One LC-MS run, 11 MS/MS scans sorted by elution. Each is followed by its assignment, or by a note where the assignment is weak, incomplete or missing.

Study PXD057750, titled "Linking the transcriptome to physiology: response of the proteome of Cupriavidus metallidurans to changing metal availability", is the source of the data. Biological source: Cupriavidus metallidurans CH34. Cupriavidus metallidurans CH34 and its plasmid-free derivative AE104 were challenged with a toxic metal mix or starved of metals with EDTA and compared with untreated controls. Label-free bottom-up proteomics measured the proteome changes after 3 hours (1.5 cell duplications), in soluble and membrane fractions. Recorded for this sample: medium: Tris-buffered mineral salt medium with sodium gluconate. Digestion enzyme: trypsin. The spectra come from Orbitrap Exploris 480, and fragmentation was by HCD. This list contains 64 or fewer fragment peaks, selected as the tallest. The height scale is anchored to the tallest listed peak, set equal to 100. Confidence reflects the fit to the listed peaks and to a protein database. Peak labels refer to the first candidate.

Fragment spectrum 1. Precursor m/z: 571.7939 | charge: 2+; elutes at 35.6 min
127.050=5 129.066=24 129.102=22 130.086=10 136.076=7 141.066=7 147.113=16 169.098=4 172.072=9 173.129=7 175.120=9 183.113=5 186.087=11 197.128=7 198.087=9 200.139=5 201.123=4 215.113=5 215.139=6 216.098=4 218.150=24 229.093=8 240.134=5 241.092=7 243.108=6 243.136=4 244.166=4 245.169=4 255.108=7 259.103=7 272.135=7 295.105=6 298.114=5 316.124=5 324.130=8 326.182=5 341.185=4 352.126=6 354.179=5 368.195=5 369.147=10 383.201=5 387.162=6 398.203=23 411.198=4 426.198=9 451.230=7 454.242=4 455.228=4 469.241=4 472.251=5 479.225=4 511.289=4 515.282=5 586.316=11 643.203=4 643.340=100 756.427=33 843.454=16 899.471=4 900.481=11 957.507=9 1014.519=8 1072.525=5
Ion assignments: b2 at 129.066, y1-H2O at 129.102, y1-NH3 at 130.086, y1 at 147.113, int. GGG at 172.072, b3 at 186.087, y2-H2O at 200.139, y2-NH3 at 201.123, a4 at 215.113, y2 at 218.150, int. GGGG at 229.093, b4 at 243.108, int. GGGS at 259.103, b6-H2O at 369.147, b6 at 387.162, y5 at 515.282, y6 at 586.316, y7 at 643.340, y8 at 756.427, y9 at 843.454, y10 at 900.481, y11 at 957.507, y12 at 1014.519
Rank 1: AGGGGSIGAD(-18.01)SIAK, probability 0.45 or AGGGGSIGADS(-18.01)IAK, probability 0.40
Too few site-determining ions to place the modification firmly.

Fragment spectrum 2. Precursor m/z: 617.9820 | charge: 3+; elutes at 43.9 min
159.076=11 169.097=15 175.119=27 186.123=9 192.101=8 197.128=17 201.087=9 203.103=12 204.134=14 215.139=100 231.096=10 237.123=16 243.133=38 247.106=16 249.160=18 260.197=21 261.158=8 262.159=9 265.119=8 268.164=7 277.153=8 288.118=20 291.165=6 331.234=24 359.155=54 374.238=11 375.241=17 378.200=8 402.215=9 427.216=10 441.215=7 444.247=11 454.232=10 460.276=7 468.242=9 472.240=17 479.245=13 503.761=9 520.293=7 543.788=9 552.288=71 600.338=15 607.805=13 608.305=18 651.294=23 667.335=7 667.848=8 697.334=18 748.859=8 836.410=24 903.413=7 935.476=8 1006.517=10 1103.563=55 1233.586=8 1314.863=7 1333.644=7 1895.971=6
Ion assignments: int. PA at 169.097, y2-H2O at 186.123, int. TE-CO at 203.103, y2 at 204.134, a2 at 215.139, int. TE at 231.096, int. YT-CO at 237.123, b2 at 243.133, int. YT-H2O at 247.106, int. IY-CO at 249.160, int. YT at 265.119, int. PAV at 268.164, int. IY at 277.153, y3 at 291.165, y4 at 378.200, y9++ at 468.242, y5 at 479.245, y10++ at 503.761, y11++ at 552.288, y12-H2O++ at 607.805, y12-NH3++ at 608.305, y7 at 651.294, y13++ at 667.335, y14++ at 748.859, y8 at 836.410, y9 at 935.476, y10 at 1006.517, y11 at 1103.563, y13 at 1333.644
Rank 1: EIIYTEPAVK(+57.02)GDTSSGK, probability 0.75

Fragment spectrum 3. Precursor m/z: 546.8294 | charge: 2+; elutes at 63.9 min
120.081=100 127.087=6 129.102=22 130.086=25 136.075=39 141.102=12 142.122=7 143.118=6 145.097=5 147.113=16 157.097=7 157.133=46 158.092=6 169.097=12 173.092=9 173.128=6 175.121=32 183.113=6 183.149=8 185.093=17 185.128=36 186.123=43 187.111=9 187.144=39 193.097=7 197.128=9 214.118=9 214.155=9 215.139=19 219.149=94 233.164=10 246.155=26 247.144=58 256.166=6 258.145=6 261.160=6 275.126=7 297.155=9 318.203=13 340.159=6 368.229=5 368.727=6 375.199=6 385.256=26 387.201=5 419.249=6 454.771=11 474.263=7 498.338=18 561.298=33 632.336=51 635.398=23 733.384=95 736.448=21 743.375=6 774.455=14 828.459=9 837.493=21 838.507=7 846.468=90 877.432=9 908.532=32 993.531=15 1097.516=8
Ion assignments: a2 at 157.133, y1-NH3 at 158.092, y1 at 175.121, b2 at 185.128, b3 at 256.166, y5++ at 318.203, int. TTH at 340.159, y3-NH3 at 368.229, y6++ at 368.727, y3 at 385.256, y7++ at 419.249, y8++ at 454.771, y4 at 498.338, y5 at 635.398, y6 at 736.448, y7 at 837.493, y8 at 908.532
Rank 1: ALATTHLPLR, probability 0.99

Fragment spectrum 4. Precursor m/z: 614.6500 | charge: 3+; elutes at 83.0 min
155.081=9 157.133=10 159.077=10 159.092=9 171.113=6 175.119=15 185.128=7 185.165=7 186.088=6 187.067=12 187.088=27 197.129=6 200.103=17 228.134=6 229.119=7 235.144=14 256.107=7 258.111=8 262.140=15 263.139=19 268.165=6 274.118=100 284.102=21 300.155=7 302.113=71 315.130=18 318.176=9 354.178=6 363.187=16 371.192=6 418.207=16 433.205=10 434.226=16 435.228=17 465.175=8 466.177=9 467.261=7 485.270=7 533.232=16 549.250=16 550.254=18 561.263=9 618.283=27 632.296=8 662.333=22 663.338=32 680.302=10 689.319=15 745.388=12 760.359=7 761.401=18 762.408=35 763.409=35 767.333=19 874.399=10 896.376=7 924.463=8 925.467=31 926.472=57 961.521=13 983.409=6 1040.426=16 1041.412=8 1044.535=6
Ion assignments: b3 at 200.103, y3 at 318.176, y4 at 433.205, b6-H2O at 467.261, b6 at 485.270, y6 at 561.263, y7 at 618.283, y8 at 689.319, y9 at 760.359, y10 at 874.399
Rank 1: AGALTAIEQINAAGGAN(+0.98)GNK, probability 0.85 or AGALTAIEQINAAGGANGN(+0.98)K, probability 0.05
Too few site-determining ions to place the modification firmly.

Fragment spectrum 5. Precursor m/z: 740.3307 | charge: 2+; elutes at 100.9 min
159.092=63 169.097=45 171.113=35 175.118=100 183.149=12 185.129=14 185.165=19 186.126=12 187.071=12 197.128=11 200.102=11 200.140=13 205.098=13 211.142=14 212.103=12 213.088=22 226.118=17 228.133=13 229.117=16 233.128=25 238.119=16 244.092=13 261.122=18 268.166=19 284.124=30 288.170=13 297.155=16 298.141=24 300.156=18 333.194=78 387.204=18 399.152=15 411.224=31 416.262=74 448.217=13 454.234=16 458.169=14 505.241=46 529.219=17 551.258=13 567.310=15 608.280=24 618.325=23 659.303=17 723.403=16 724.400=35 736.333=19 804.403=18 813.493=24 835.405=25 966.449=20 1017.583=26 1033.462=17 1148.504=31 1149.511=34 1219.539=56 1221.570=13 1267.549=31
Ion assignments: imm. W at 159.092, a2 at 233.128, b2 at 261.122, int. PAD at 284.124, y2 at 333.194, y3 at 448.217, y4 at 505.241, y5 at 618.325, y6 at 804.403, y8 at 1033.462, y9 at 1148.504, y9 M+1 at 1149.511, y10 at 1219.539
Rank 1: YPADNN(+0.98)WLGDWK, probability 0.50 or YPADN(+0.98)NWLGDWK, probability 0.50
Too few site-determining ions to place the modification firmly.

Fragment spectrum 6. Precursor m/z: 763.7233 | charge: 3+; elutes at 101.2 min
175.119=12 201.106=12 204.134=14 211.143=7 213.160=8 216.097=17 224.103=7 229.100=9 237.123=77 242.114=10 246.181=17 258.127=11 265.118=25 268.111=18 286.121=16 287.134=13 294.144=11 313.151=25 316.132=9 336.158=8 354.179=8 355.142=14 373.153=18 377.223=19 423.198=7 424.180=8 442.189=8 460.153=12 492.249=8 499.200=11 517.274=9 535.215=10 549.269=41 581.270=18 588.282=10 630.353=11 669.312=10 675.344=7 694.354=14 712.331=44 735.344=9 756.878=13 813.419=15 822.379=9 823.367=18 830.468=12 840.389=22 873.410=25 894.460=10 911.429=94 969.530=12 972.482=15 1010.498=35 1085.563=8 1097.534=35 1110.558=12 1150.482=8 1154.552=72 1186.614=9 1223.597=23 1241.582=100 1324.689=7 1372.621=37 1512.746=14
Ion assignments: y2 at 204.134, a2 at 237.123, b2 at 265.118, b3 at 336.158, y14++ at 756.878, y15++ at 813.419, y20-H2O++ at 1085.563, y10 at 1110.558, y12 at 1324.689, y14 at 1512.746
Rank 1: TYATNILGMTLVTH(+57.02)QTGPEGK, probability 0.25 or TYATNILGMTLVTHQTGPEGK(+57.02), probability 0.05
Too few site-determining ions to place the modification firmly.

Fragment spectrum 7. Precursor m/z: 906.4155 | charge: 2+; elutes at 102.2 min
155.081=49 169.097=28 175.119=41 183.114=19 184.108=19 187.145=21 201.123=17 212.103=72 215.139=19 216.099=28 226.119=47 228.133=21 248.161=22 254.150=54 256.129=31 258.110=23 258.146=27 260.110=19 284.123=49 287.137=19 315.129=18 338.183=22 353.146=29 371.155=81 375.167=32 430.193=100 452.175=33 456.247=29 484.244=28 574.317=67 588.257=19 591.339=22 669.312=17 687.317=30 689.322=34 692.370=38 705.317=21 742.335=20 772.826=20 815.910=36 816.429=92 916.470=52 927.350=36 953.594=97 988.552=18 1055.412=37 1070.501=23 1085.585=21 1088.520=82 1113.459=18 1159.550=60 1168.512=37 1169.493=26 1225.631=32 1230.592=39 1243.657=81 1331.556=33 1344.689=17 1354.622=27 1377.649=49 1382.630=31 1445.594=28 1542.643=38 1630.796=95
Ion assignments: y2-H2O at 258.110, y3-H2O at 315.129, y4 at 430.193, y8 at 927.350, y9 at 1055.412, y10 at 1168.512, y11 at 1331.556, b12 at 1382.630, y12 at 1445.594, y13 at 1542.643
Rank 1: VGLPNYLQSQMEPGEQ and a sodium ion in place of a proton (+21.982 Da), position not fixed by the fragments, probability 0.40

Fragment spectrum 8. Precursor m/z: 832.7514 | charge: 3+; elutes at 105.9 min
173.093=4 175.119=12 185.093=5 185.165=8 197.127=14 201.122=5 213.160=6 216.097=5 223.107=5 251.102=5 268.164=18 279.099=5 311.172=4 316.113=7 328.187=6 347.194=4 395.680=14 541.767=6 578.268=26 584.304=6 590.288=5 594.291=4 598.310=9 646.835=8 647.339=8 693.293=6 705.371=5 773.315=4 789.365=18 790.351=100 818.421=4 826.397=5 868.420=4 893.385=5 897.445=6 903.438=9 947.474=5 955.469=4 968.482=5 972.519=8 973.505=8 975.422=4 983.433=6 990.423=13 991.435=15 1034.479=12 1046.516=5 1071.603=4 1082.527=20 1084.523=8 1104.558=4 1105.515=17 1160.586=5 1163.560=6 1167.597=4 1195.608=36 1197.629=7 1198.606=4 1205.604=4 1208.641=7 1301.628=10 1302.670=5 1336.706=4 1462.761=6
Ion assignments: int. AT at 173.093, y1 at 175.119, a2 at 185.165, int. PV at 197.127, b2 at 213.160, int. DY-CO at 251.102, int. PVA at 268.164, int. DY at 279.099, b3 at 328.187, y7++ at 395.680, b10++ at 541.767, y5 at 578.268, b11++ at 598.310, b12++ at 646.835, b12++ M+1 at 647.339, y6 at 693.293, y7-NH3 at 773.315, y7 at 790.351, b8 at 897.445, y8 at 903.438, b9 at 968.482, y9 at 1034.479, b10 at 1082.527, y10 at 1105.515, b11 at 1195.608, y12 at 1301.628, b14 at 1462.761
Rank 1: VLDYPTHAANLPVAMIPN(+0.98)C(+57.02)AATR, probability 0.98

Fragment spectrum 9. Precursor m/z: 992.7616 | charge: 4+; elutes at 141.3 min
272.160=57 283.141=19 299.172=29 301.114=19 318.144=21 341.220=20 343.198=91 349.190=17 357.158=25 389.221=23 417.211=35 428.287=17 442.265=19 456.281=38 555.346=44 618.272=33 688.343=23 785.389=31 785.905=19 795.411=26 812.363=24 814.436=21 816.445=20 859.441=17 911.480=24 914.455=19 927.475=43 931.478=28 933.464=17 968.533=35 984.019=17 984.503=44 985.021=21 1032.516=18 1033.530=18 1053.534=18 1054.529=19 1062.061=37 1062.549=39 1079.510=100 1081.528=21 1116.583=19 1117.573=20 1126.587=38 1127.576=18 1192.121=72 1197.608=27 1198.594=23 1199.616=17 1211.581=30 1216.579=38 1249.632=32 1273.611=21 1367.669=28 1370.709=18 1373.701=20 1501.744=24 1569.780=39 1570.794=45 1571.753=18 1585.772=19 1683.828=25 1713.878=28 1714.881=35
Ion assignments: b3 at 272.160, int. NPA at 283.141, int. LQG at 299.172, int. QGD at 301.114, int. PYG at 318.144, int. VLQ at 341.220, b4 at 343.198, y3 at 349.190, int. PQM at 357.158, int. PYGV at 417.211, a5 at 428.287, b5 at 456.281, b6 at 555.346, int. PQMFN at 618.272, y14++ at 785.389, y7 at 812.363, y17++ at 927.475, b10 at 968.533, y18++ at 984.019, y19++ at 1033.530, y20-NH3++ at 1053.534, y20++ at 1062.061, y10 at 1079.510, y22++ at 1192.121, y11 at 1216.579, y14 at 1569.780, y14 M+1 at 1570.794, y15 at 1683.828
Rank 1: TGLAIVLQGDPQMFNPYGVIAVNPAK(+57.02)HPGINYADAMK, probability 0.35

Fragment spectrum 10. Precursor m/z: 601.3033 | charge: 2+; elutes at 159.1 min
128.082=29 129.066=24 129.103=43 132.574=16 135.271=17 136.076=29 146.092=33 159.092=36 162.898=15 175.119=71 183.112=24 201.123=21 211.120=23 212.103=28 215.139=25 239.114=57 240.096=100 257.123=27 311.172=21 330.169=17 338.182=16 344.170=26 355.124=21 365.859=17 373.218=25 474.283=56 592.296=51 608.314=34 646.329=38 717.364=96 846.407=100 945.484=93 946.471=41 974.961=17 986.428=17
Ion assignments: int. AG at 129.066, imm. W at 159.092, y1 at 175.119, b2-H2O at 239.114, b2-NH3 at 240.096, b2 at 257.123, b3-H2O at 338.182, y2-NH3 at 344.170, y3 at 474.283, parent-H2O++ at 592.296, y5 at 646.329, y6 at 717.364, y7 at 846.407, y8 at 945.484
Rank 1: QQVEAGDIWR, probability 0.99

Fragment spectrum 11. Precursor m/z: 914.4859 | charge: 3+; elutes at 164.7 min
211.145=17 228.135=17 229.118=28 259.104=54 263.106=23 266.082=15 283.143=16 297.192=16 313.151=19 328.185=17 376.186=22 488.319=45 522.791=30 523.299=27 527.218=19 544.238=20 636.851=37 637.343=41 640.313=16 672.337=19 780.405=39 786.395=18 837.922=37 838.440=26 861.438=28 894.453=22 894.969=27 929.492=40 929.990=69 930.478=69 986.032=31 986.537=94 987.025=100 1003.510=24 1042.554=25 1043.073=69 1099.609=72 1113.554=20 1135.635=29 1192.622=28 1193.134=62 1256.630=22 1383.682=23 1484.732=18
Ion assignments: int. LN(+0.98) at 229.118, b3 at 259.104, y4 at 488.319, y9++ at 522.791, b6-NH3 at 527.218, b6 at 544.238, y11++ at 636.851, y14++ at 780.405, y15++ at 837.922, y16++ at 894.453, y17++ at 929.990, y18++ at 986.537, y19++ at 1043.073, y20++ at 1099.609, y22++ at 1192.622, y22++ M+1 at 1193.134
Rank 1: SGNVDALLLALN(+0.98)TADLDAVRDDLLSR, probability 0.90